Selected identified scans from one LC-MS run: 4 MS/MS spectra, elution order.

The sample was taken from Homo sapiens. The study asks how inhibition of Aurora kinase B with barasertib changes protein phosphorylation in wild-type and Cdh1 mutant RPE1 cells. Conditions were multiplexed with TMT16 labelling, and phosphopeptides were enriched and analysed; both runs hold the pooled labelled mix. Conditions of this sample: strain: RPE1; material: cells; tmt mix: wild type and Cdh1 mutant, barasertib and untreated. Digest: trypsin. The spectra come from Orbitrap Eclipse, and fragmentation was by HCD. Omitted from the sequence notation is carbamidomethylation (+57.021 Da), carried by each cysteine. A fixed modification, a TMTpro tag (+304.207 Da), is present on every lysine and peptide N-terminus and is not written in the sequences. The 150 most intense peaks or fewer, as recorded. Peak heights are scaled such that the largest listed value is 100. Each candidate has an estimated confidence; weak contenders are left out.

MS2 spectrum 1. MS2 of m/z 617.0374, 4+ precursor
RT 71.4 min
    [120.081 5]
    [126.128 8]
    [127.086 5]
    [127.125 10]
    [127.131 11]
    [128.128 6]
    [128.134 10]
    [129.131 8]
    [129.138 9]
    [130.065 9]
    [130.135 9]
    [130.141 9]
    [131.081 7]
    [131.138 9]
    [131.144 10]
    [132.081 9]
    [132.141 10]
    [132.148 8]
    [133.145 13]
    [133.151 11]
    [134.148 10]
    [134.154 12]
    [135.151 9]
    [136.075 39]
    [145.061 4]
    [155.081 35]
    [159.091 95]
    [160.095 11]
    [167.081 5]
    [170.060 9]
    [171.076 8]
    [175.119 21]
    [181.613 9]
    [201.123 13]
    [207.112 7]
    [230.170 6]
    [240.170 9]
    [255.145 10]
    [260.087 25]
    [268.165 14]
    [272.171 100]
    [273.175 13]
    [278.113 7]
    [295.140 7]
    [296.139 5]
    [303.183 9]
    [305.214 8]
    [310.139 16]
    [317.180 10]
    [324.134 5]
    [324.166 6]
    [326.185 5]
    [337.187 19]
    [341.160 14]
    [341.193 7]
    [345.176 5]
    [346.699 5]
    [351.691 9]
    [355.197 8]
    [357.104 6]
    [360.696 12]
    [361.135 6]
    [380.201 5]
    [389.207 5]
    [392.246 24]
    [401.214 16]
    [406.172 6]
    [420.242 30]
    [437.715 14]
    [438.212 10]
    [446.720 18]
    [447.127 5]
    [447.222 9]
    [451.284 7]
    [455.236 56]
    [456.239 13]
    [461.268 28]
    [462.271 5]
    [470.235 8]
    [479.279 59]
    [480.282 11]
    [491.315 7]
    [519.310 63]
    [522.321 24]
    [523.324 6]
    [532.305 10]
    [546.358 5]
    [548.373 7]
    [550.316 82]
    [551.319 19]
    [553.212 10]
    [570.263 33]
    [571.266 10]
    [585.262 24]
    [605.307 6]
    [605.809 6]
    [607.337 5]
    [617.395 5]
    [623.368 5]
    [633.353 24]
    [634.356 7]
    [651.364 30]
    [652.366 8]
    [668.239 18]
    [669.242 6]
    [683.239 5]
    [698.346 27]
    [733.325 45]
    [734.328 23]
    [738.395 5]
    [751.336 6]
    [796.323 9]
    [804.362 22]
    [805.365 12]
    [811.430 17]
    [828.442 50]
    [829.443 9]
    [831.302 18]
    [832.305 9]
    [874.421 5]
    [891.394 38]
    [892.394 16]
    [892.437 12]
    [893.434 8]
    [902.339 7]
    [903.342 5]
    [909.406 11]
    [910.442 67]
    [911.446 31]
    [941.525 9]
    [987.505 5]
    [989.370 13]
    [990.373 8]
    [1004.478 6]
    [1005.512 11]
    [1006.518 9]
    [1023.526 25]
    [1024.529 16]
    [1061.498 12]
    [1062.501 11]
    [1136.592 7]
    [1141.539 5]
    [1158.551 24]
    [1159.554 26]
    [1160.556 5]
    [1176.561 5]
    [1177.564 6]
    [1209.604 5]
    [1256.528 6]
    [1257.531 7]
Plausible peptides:
1) SSATSGDIWPGLSAYDNS[+79.9663]PR - near certain
Peaks accounted for:
reporter ion 126.128
int(PG-CO) 127.086
reporter ion 127.125
reporter ion 127.131
reporter ion 128.128
reporter ion 128.134
reporter ion 129.131
reporter ion 129.138
reporter ion 130.135
reporter ion 130.141
reporter ion 131.138
reporter ion 131.144
reporter ion 132.141
reporter ion 132.148
reporter ion 133.145
reporter ion 133.151
reporter ion 134.148
reporter ion 134.154
reporter ion 135.151
imm(Y) 136.075
int(SG) 145.061
int(PG) 155.081
imm(W) 159.091
imm(W) M+1 160.095
y1 175.119
int(LS) 201.123
y2-NH3 255.145
int(SGD) 260.087
int(PGL) 268.165
y2 272.171
y2 M+1 273.175
whole tag 305.214
int(WPG) 341.160
y3-H3PO4 341.193
int(PGLS) 355.197
int(TSGD) 361.135
b1 392.246
a2 451.284
y4-H3PO4 455.236
y4-H3PO4 M+1 456.239
b2-H2O 461.268
b2-H2O M+1 462.271
b2 479.279
b2 M+1 480.282
a3 522.321
a3 M+1 523.324
b3-H2O 532.305
b3 550.316
b3 M+1 551.319
y4 553.212
y5-H3PO4 570.263
y5-H3PO4 M+1 571.266
a4 623.368
b4-H2O 633.353
b4-H2O M+1 634.356
b4 651.364
b4 M+1 652.366
y5 668.239
y5 M+1 669.242
y6-H3PO4 733.325
y6-H3PO4 M+1 734.328
b5 738.395
y7-H3PO4 804.362
y7-H3PO4 M+1 805.365
y6 831.302
y6 M+1 832.305
y8-H3PO4 891.394
y8-H3PO4 M+1 892.394
b7-H2O 892.437
b7-H2O M+1 893.434
y7 902.339
y7 M+1 903.342
b7 910.442
b7 M+1 911.446
y8 989.370
y8 M+1 990.373
y9-H3PO4 1004.478
b8-H2O 1005.512
b8-H2O M+1 1006.518
b8 1023.526
b8 M+1 1024.529
y10-H3PO4 1061.498
y10-H3PO4 M+1 1062.501
y11-H3PO4 1158.551
y11-H3PO4 M+1 1159.554
y11-H3PO4 M+2 1160.556
b9 1209.604
y11 1256.528
y11 M+1 1257.531

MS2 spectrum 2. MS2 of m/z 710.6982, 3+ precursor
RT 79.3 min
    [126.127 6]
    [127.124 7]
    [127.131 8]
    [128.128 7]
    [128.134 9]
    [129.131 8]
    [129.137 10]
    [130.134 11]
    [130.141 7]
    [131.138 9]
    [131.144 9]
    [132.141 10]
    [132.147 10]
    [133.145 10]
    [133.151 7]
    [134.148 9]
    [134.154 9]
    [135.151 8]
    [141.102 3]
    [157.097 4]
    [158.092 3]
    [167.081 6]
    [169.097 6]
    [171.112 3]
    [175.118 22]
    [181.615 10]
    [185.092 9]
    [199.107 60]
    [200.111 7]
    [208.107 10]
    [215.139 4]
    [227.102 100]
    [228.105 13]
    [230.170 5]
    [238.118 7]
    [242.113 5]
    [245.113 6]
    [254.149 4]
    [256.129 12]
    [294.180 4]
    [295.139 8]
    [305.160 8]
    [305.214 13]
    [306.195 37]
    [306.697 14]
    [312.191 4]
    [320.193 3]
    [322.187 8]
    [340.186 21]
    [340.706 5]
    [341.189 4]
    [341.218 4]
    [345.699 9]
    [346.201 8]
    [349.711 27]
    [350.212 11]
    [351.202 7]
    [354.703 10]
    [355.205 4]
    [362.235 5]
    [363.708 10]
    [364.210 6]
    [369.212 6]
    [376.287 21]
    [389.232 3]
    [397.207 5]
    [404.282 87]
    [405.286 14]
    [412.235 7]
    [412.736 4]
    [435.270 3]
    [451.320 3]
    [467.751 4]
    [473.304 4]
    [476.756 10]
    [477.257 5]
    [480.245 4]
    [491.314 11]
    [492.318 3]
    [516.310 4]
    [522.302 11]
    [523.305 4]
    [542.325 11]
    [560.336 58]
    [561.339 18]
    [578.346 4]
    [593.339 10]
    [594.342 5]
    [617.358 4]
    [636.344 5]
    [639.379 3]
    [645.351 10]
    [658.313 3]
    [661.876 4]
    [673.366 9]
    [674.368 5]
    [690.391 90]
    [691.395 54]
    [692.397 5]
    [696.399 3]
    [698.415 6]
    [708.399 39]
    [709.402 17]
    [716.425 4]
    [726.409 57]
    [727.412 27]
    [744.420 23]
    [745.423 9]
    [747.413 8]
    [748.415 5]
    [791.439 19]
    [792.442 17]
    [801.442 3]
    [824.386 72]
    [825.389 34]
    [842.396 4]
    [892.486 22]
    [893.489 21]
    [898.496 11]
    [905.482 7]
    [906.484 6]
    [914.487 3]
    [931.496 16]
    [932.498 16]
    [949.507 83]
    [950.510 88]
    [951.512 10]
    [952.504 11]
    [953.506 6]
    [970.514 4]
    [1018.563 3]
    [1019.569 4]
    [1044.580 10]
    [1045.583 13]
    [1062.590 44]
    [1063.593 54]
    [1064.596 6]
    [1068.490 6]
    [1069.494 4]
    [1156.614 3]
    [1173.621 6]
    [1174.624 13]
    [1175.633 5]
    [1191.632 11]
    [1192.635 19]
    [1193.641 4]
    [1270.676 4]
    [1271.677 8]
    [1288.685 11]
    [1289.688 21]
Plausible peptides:
1) VSS[+79.9663]PSPELGTTPASIFR - very likely
Peaks accounted for:
reporter ion 126.127
reporter ion 127.124
reporter ion 127.131
reporter ion 128.128
reporter ion 128.134
reporter ion 129.131
reporter ion 129.137
reporter ion 130.134
reporter ion 130.141
reporter ion 131.138
reporter ion 131.144
reporter ion 132.141
reporter ion 132.147
reporter ion 133.145
reporter ion 133.151
reporter ion 134.148
reporter ion 134.154
reporter ion 135.151
int(PA-CO) 141.102
int(PS-CO) 157.097
y1-NH3 158.092
int(PS-H2O) 167.081
int(PA) 169.097
int(LG) 171.112
y1 175.118
int(PS) 185.092
int(TP) 199.107
int(TP) M+1 200.111
int(PE) 227.102
int(PE) M+1 228.105
int(PAS-H2O) 238.118
int(PAS) 256.129
y2-NH3 305.160
whole tag 305.214
y2 322.187
int(PEL) 340.186
int(PEL) M+1 341.189
y6^2+ 345.699
y6^2+ M+1 346.201
int(PASI) 369.212
a1 376.287
int(PELG) 397.207
b1 404.282
b1 M+1 405.286
y3 435.270
b2-H2O 473.304
b2 491.314
b2 M+1 492.318
y4 522.302
y4 M+1 523.305
b3-H3PO4 560.336
b3-H3PO4 M+1 561.339
y5 593.339
y5 M+1 594.342
b3 658.313
y6-NH3 673.366
y6-NH3 M+1 674.368
y6 690.391
y6 M+1 691.395
y6 M+2 692.397
b5-H3PO4 744.420
b5-H3PO4 M+1 745.423
y7 791.439
y7 M+1 792.442
b5-H2O 824.386
b5-H2O M+1 825.389
b5 842.396
y8 892.486
y8 M+1 893.489
y9-H2O 931.496
y9-H2O M+1 932.498
y9 949.507
y9 M+1 950.510
y9 M+2 951.512
b7-H3PO4 970.514
y10-H2O 1044.580
y10-H2O M+1 1045.583
y10 1062.590
y10 M+1 1063.593
y10 M+2 1064.596
b7 1068.490
b7 M+1 1069.494
y11-H2O 1173.621
y11 1191.632
y12-H2O 1270.676
y12 1288.685

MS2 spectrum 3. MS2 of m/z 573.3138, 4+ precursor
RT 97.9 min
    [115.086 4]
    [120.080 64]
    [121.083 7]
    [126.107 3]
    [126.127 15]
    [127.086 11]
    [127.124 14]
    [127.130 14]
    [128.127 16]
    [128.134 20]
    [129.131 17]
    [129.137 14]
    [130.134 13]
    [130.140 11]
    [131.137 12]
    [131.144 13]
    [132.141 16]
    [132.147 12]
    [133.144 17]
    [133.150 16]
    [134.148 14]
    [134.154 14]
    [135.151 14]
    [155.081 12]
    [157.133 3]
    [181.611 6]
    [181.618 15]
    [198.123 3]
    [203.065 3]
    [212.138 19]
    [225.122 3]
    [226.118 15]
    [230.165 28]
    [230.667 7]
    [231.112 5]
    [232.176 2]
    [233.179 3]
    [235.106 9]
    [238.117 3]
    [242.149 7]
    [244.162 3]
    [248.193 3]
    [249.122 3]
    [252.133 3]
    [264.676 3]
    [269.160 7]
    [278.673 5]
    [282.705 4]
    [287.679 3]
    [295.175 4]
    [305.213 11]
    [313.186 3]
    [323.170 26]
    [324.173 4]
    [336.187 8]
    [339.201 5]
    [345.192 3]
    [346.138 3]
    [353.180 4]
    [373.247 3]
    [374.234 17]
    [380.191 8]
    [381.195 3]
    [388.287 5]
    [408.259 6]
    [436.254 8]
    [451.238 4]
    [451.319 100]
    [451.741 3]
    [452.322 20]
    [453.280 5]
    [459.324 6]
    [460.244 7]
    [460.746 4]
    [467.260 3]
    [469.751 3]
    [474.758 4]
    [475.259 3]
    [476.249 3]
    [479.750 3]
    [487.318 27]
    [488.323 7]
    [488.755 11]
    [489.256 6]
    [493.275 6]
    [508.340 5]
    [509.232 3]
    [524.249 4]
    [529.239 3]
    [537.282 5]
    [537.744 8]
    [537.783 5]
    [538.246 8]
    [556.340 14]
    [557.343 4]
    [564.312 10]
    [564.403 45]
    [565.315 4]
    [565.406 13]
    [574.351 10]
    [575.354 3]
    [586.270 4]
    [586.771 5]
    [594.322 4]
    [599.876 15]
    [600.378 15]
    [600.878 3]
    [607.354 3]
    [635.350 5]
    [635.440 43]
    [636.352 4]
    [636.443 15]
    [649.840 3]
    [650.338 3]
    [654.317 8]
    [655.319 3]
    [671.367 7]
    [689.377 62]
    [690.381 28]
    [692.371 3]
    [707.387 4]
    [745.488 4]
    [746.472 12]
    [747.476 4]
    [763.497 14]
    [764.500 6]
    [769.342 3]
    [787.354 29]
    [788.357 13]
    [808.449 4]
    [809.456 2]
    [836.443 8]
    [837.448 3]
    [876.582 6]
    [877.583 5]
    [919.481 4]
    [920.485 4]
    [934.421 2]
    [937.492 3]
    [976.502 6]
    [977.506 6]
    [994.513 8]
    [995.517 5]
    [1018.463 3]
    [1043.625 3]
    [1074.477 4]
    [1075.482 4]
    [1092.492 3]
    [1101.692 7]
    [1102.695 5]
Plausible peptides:
1) S[+79.9663]LSDFTGPPQLQALK - near certain
Peaks accounted for:
imm(F) 120.080
imm(F) M+1 121.083
reporter ion 126.127
int(GP-CO) 127.086
reporter ion 127.124
reporter ion 127.130
reporter ion 128.127
reporter ion 128.134
reporter ion 129.131
reporter ion 129.137
reporter ion 130.134
reporter ion 130.140
reporter ion 131.137
reporter ion 131.144
reporter ion 132.141
reporter ion 132.147
reporter ion 133.144
reporter ion 133.150
reporter ion 134.148
reporter ion 134.154
reporter ion 135.151
int(GP) 155.081
int(PQ-CO) 198.123
int(SD) 203.065
int(PQ) 226.118
int(FT-H2O) 231.112
int(QL) 242.149
int(FT) 249.122
int(GPP) 252.133
y2^2+ 282.705
whole tag 305.213
int(LQA) 313.186
int(PPQ) 323.170
int(PPQ) M+1 324.173
int(PQL) 339.201
int(TGPP) 353.180
int(GPPQ) 380.191
int(GPPQ) M+1 381.195
int(PPQL) 436.254
y1 451.319
y1 M+1 452.322
int(PQLQ) 467.260
b2-H3PO4 487.318
b2-H3PO4 M+1 488.323
int(PPQLQ) 564.312
y2 564.403
int(PPQLQ) M+1 565.315
y2 M+1 565.406
y8^2+ 599.876
y8^2+ M+1 600.378
y8^2+ M+2 600.878
int(PPQLQA) 635.350
y3 635.440
int(PPQLQA) M+1 636.352
y3 M+1 636.443
b3-H2O 654.317
b3-H2O M+1 655.319
b4-H3PO4 689.377
b4-H3PO4 M+1 690.381
y4-H2O 745.488
y4-NH3 746.472
y4-NH3 M+1 747.476
y4 763.497
y4 M+1 764.500
b4-H2O 769.342
b4 787.354
b4 M+1 788.357
b5-H3PO4 836.443
b5-H3PO4 M+1 837.448
y5 876.582
y5 M+1 877.583
b5 934.421
b6-H3PO4 937.492
b7-H3PO4 994.513
b7-H3PO4 M+1 995.517
b7-H2O 1074.477
b7-H2O M+1 1075.482
b7 1092.492
y7 1101.692
y7 M+1 1102.695

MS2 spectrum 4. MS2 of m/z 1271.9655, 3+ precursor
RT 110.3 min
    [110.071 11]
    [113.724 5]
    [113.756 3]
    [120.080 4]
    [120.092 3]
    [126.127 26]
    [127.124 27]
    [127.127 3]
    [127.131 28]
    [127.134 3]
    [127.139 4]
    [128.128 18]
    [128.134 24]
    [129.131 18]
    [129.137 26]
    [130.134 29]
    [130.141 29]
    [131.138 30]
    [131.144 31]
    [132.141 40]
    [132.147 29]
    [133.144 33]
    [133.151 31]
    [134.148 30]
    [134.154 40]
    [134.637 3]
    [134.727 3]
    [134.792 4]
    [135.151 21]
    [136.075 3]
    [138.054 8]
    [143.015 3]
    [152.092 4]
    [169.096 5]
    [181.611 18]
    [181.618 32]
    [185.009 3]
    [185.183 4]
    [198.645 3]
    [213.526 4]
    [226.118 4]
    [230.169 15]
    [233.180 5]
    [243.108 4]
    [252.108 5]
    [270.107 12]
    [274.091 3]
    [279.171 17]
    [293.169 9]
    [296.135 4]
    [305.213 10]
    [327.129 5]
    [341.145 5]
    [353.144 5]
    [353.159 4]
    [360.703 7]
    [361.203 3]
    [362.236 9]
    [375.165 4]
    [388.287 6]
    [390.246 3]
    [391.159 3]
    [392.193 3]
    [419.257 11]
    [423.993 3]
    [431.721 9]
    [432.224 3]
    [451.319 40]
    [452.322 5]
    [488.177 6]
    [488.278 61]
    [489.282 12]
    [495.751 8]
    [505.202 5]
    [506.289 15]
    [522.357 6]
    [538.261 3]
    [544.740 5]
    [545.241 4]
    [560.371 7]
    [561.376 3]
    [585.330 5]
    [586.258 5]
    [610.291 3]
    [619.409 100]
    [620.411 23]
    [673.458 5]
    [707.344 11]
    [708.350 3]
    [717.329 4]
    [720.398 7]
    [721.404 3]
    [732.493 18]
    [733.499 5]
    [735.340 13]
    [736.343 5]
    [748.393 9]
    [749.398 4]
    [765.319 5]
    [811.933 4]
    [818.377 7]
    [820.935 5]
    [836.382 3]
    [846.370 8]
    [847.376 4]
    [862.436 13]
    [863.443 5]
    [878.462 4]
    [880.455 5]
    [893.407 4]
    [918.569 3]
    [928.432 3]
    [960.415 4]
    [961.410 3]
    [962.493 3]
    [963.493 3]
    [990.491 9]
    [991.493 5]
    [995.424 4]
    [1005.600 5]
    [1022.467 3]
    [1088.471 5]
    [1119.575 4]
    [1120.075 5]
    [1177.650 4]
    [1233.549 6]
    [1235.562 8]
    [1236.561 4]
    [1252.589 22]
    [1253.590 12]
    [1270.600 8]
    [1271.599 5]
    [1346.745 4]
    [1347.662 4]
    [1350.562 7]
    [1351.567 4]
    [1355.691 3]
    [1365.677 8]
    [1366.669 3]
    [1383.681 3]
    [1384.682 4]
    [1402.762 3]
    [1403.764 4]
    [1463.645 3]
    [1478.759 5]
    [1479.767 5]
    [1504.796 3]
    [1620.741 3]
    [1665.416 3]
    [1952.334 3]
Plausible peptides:
1) GGS[+79.9663]PYNQFDIIPGDTLGGHTGPAGDSWLPAK - near certain
Peaks accounted for:
imm(H) 110.071
imm(F) 120.080
reporter ion 126.127
reporter ion 127.124
reporter ion 127.127
reporter ion 127.131
reporter ion 127.134
reporter ion 127.139
reporter ion 128.128
reporter ion 128.134
reporter ion 129.131
reporter ion 129.137
reporter ion 130.134
reporter ion 130.141
reporter ion 131.138
reporter ion 131.144
reporter ion 132.141
reporter ion 132.147
reporter ion 133.144
reporter ion 133.151
reporter ion 134.148
reporter ion 134.154
reporter ion 135.151
imm(Y) 136.075
int(PA) 169.096
int(GPA) 226.118
int(NQ) 243.108
int(GGH) 252.108
int(PGD) 270.107
int(GHT) 296.135
whole tag 305.213
int(PAGD) 341.145
int(GGHT) 353.159
b1 362.236
int(PYN) 375.165
int(QFD) 391.159
b2 419.257
y1 451.319
y1 M+1 452.322
b3-H3PO4 488.278
b3-H3PO4 M+1 489.282
int(NQFD) 505.202
y2 522.357
b4-H3PO4 585.330
b3 586.258
y3 619.409
y3 M+1 620.411
y4 732.493
y4 M+1 733.499
b5-H3PO4 748.393
b5-H3PO4 M+1 749.398
int(PYNQFD) 765.319
y13-H2O^2+ 811.933
a5 818.377
y13^2+ 820.935
b5 846.370
b5 M+1 847.376
b6-H3PO4 862.436
b6-H3PO4 M+1 863.443
y5 918.569
b6 960.415
b6 M+1 961.410
b7-H3PO4 990.491
b7-H3PO4 M+1 991.493
y6 1005.600
b7 1088.471
y20^2+ 1119.575
y20^2+ M+1 1120.075
y8 1177.650
b9-H3PO4 1252.589
b9-H3PO4 M+1 1253.590
b9 1350.562
b9 M+1 1351.567
b10-H3PO4 1365.677
b10-H3PO4 M+1 1366.669
y11 1402.762
y11 M+1 1403.764
b10 1463.645
b11-H3PO4 1478.759
b11-H3PO4 M+1 1479.767